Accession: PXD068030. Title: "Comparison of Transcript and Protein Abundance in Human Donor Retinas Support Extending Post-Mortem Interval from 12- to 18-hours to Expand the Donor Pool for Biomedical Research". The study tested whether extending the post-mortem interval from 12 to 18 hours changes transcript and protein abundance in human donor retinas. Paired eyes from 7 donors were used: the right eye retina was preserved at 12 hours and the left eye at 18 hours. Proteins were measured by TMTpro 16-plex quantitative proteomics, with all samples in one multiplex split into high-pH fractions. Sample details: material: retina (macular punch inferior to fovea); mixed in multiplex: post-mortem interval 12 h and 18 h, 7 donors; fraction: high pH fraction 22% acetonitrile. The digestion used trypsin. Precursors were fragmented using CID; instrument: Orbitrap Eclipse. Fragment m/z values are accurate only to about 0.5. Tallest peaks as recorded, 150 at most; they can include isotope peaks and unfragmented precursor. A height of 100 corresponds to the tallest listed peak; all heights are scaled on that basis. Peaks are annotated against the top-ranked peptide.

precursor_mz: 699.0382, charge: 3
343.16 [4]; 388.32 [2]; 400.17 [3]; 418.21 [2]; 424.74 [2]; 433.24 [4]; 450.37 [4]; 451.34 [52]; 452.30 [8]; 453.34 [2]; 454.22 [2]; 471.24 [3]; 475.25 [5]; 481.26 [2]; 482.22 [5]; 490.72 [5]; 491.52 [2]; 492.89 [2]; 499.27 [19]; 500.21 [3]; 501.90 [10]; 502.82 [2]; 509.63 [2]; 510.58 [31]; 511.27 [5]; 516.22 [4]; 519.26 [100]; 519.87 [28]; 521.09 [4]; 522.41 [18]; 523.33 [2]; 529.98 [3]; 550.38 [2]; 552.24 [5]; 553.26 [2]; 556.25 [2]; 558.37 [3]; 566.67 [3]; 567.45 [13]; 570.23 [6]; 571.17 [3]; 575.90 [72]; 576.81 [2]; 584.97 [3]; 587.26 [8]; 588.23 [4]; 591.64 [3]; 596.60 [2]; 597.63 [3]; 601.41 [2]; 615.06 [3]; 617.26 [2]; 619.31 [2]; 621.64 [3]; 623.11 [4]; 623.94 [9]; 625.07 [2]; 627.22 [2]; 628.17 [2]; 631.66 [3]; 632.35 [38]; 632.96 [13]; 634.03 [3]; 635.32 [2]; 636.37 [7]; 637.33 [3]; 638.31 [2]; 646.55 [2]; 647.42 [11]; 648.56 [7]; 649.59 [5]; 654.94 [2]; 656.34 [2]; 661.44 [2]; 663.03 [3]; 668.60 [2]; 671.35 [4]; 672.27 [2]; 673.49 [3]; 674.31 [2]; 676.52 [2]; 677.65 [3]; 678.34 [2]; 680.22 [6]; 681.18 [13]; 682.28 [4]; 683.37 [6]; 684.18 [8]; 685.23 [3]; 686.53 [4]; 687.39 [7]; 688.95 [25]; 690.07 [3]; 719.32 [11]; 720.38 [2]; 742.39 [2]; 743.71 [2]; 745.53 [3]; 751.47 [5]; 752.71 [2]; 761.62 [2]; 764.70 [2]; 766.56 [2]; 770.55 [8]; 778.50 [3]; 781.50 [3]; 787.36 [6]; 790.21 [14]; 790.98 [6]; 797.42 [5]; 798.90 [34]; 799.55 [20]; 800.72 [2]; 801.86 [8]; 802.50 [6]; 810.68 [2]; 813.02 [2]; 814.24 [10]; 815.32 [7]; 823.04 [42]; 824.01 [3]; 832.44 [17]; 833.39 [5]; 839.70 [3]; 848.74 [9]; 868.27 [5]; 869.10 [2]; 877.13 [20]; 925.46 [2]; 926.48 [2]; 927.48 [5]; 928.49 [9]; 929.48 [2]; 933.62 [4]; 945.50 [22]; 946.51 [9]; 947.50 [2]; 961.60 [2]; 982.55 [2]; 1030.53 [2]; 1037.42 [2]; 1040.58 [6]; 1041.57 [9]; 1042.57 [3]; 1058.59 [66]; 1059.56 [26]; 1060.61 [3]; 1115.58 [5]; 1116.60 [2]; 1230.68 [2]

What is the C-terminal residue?
Lysine, K.

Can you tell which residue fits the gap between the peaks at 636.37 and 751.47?
Difference 115.10, in line with aspartate (D) (residue mass 115.03).

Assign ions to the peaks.
- 451.34: y1 +K[TMTpro]
- 522.41: y2 +A
- 636.37: y3 +N
- 751.47: y4 +D
- 519.26: y7^2+ +GDN
- 575.90: y8^2+ +I
- 632.35: y9^2+ +L
- 688.95: y10^2+ +L
- 770.55: y11^2+ +Y
- 798.90: y12^2+ +G
- 848.74: y13^2+ +V
- 877.13: y14^2+ +G
- 343.16: b3 +NDL
- 400.17: b4 +G
- 499.27: b5 +V
- 556.25: b6 +G
- 719.32: b7 +Y
- 832.44: b8 +L
- 945.50: b9 +L
- 1058.59: b10 +I
- 1115.58: b11 +G
- 1230.68: b12 +D
- 823.04: b16^2+
- 481.26: b5-H2O
- 928.49: b9-NH3
- 1041.57: b10-NH3
- 452.30: y1 13C
- 500.21: b5 13C
- 523.33: y2 13C
- 637.33: y3 13C
- 720.38: b7 13C
- 833.39: b8 13C
- 929.48: b9-NH3 13C
- 946.51: b9 13C
- 1042.57: b10-NH3 13C
- 1059.56: b10 13C
- 1116.60: b11 13C

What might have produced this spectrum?
NDLGVGYLLIGDNDNAK[TMTpro]
Confidence: 99%
Alternatives: none

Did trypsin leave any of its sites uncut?
Zero missed sites.

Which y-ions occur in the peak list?
y1, y2, y3, y4, y7, y8, y9, y10, y11, y12, y13 and y14.